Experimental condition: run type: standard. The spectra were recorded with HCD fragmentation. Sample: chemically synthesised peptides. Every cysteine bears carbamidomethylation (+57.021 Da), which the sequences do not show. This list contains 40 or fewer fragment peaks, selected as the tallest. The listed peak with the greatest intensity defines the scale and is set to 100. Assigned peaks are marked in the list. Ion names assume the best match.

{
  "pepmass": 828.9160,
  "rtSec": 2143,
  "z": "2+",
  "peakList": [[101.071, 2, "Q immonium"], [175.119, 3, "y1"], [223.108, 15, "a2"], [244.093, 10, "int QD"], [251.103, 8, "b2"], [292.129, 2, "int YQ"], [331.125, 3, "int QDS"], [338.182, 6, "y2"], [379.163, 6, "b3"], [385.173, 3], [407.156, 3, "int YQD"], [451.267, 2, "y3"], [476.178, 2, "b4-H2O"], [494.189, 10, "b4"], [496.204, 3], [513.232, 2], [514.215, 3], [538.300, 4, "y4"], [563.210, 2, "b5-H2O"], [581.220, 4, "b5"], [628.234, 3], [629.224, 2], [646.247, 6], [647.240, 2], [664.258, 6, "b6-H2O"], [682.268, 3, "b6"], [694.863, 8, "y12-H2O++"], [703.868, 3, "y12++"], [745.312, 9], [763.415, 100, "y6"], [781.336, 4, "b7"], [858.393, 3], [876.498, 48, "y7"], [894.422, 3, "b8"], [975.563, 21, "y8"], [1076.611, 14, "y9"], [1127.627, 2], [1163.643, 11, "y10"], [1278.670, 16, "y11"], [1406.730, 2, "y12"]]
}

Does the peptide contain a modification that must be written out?
No, nothing to report.

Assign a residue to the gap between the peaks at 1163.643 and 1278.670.
Gap: 115.027 | Match: aspartate (D) | Residue mass: 115.027

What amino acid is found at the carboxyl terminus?
The residue is arginine (R).

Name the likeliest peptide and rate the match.
#1 SYQDSTVLPQSIYR | firm

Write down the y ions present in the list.
y1, y2, y3, y4, y6, y7, y8, y9, y10, y11 and y12.

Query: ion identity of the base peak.
That's y6 at m/z 763.415, in other words the last 6 residues (PQSIYR), charge 1+.

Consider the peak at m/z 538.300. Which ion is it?
m/z 538.300 is due to y4, that is, the last 4 residues (SIYR), charge 1+.

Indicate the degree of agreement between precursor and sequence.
+1.2 ppm, based on a calculated m/z of 828.9150.